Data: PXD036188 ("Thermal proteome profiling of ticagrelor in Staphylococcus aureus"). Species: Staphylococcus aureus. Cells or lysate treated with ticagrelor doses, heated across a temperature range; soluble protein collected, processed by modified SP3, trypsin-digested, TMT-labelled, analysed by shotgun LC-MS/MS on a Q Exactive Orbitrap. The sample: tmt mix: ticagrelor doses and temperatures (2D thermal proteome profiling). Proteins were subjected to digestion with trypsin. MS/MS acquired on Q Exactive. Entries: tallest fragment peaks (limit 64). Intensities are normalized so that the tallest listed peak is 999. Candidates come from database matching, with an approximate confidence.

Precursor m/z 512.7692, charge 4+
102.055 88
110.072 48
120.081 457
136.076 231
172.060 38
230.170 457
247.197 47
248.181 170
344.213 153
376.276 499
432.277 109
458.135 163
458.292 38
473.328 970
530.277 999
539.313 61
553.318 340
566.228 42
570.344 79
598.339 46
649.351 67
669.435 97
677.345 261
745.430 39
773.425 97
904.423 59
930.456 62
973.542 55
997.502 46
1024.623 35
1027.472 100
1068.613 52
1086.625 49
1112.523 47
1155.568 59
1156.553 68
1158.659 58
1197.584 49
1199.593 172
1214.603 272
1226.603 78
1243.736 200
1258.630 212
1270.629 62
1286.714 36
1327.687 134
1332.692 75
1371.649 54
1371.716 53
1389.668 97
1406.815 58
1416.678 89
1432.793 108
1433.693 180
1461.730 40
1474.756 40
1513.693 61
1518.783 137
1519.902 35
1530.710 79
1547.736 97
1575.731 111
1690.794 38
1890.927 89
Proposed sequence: no reliable match
Neutral mass: 2047.048 Da